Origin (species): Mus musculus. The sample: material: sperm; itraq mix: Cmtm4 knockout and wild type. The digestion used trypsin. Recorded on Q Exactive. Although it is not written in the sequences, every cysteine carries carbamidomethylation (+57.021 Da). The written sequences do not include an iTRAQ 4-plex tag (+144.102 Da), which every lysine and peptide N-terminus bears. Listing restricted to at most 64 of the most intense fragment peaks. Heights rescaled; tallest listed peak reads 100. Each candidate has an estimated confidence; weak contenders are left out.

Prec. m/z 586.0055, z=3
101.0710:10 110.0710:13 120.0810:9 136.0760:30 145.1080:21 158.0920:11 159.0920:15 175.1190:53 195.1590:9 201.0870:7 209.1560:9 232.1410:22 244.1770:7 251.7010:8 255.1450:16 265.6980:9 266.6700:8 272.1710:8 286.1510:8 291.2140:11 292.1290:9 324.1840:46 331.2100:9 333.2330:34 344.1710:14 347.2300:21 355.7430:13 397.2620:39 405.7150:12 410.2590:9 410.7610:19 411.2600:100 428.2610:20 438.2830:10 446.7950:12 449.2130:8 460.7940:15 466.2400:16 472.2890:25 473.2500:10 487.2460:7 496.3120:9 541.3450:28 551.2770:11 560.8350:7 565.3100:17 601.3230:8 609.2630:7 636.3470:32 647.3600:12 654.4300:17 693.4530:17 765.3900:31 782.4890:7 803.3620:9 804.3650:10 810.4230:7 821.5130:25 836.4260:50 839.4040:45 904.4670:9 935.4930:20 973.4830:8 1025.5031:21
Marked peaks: y1 = 175.1190, y3 = 466.2400, y4 = 565.3100, y5 = 636.3470, y6 = 765.3900, y7 = 836.4260, y8 = 935.4930, b1++ = 209.1560, b2++ = 265.6980, b3 = 693.4530, b3++ = 347.2300, b4 = 821.5130, b4++ = 411.2600, b5++ = 460.7940, b6++ = 496.3120, b7++ = 560.8350, y1-NH3 = 158.0920, y2-NH3 = 286.1510, y3-NH3 = 449.2130, internal-AE = 201.0870, internal-YQ = 292.1290, immonium Q = 101.0710, immonium Y = 136.0760, cleaved tag = 145.1080
Best hit: KLYQVAEAVYQR, very high
Mods: only the fixed ones; Monoisotopic mass: 1754.9923 Da; Error: +1.4 ppm; Matched intensity: 47%; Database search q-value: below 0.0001; Source protein: Izumo sperm-egg fusion protein 4 (Izumo4, D3Z690); Location: 85-96; Organism: Mus musculus; Precursor neutral mass: 1754.995 Da; Order not shown by the fragments: Y10-Q11